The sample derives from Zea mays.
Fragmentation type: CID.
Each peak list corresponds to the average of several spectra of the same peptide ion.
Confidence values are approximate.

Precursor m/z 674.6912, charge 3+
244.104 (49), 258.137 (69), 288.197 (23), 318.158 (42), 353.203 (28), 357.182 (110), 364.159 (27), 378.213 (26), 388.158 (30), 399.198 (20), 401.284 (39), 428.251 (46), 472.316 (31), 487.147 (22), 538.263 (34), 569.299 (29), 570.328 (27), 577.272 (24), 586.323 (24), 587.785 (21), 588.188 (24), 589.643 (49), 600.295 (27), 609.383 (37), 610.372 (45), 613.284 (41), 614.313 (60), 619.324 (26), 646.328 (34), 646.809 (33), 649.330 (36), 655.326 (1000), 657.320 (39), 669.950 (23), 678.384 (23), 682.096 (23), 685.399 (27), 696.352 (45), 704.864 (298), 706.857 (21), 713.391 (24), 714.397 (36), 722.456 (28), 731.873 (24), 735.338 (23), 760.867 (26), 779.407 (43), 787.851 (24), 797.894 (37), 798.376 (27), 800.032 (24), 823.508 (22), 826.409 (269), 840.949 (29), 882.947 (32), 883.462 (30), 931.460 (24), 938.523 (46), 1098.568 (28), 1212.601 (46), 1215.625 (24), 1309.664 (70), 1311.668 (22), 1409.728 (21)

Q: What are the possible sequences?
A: SGLIGWVPNC[+57.0215]DTLHALIR, 0.99

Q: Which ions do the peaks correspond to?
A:
m/z 288.197: y_2
m/z 401.284: y_3
m/z 472.316: y_4
m/z 609.383: y_5
m/z 722.456: y_6
m/z 823.508: y_7
m/z 938.523: y_8
m/z 1098.568: y_9
m/z 1212.601: y_10
m/z 1309.664: y_11
m/z 655.326: y_11++
m/z 704.864: y_12++
m/z 797.894: y_13++
m/z 826.409: y_14++
m/z 882.947: y_15++
m/z 258.137: b_3
m/z 428.251: b_5
m/z 614.313: b_6
m/z 713.391: b_7
m/z 646.328: y_11-H2O++
m/z 646.809: y_11-NH3++
m/z 696.352: y_12-NH3++
m/z 353.203: b_4-H2O
m/z 586.323: a_6
m/z 685.399: a_7
m/z 244.104: int GW
m/z 357.182: int IGW
m/z 487.147: int PNC[+57.0215]D
m/z 883.462: y_15++ isotope

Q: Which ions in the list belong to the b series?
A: b3, b5, b6 and b7.